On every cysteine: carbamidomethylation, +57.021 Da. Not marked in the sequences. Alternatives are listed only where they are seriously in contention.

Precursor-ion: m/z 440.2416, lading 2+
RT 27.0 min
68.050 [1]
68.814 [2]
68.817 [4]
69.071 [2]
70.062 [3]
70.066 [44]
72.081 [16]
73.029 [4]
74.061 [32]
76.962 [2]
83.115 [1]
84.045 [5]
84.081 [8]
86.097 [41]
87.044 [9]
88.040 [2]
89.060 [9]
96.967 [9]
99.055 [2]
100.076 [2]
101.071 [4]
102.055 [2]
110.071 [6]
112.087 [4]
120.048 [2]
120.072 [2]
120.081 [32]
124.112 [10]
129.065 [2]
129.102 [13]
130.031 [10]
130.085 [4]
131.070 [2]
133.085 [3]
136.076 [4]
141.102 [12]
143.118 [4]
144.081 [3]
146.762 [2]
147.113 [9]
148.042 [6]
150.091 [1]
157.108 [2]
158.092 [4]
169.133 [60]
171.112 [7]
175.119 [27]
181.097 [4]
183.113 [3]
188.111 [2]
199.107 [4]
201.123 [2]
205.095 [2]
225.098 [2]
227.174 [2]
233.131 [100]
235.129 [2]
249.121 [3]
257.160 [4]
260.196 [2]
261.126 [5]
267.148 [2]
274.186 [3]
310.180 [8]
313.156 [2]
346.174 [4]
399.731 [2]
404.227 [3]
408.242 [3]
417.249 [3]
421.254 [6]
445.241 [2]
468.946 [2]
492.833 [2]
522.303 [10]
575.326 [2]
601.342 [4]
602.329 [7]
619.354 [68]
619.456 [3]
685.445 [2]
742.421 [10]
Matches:
1. M[Oxidation]LPTFVR - near certain
Modified residues: oxidation on M1 | Precursor mass error: +0.3 ppm | Cleavages seen: 5 of 6 | Measured neutral mass: 878.469 Da
Peak assignments:
ion	m/z
y1	175.119
y2	274.186
y3	421.254
y4	522.303
y5	619.354
y5++	310.180
b2	261.126
y1-H2O	157.108
y1-NH3	158.092
y2-NH3	257.160
y3-NH3	404.227
y5-H2O	601.342
y5-NH3	602.329
a1	120.048
a2	233.131
prec-CH4SO++	408.242
int PT-CO	171.112
int PT-H2O	181.097
int PT	199.107
int TF	249.121
int PTF	346.174
int PTFV	445.241
imm. P	70.066
imm. V	72.081
imm. T	74.061
imm. L/I	86.097
imm. R-NH3	112.087
imm. F	120.081

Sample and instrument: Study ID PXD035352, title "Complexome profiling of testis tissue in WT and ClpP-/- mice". The sample was prepared from Mus musculus. Experimental condition: run type: fraction series; material: testis mitochondria; genotype: ClpP knockout; extract: digitonin-solubilised mitochondrial complexes, blue native gel slice. Peptides were produced with trypsin as the protease. Mass spectrometer Q Exactive, fragmentation HCD.